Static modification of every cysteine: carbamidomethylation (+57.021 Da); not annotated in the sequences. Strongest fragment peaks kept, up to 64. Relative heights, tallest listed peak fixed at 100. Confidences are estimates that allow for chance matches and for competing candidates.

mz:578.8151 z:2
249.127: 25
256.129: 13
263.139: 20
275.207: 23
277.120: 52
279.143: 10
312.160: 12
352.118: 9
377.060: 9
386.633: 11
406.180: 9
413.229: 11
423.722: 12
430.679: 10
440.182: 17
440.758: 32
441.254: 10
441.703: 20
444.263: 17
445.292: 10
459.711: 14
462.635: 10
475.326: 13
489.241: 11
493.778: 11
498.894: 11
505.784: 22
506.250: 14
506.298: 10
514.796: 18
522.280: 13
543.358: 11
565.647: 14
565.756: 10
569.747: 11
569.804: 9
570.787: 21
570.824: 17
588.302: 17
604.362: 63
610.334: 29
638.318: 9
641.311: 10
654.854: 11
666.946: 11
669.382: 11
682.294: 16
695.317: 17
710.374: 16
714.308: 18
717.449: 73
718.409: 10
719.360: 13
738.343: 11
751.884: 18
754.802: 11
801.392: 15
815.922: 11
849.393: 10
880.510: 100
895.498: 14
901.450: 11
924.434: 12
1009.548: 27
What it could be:
#1 FEYIETVKK (confidence 99%)
Mods: none
Molecular formula: C55H85N11O16
Precursor error: -1.7 ppm
Share of listed intensity explained: 38%
Backbone bonds with an ion: 6 of 8
Observed mass: 1155.616 Da
Order not shown by the fragments: T6-V7
Assigned peaks:
249.127,a2
275.207,y2
277.120,b2
440.182,b3
440.758,y7(2+)
475.326,y4
569.804,p-18(2+)
604.362,y5
717.449,y6
880.510,y7
1009.548,y8

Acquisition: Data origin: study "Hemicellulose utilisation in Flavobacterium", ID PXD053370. Organism(s): Flavobacterium sp. F52. The sample was digested using trypsin. Instrument used: Orbitrap Fusion.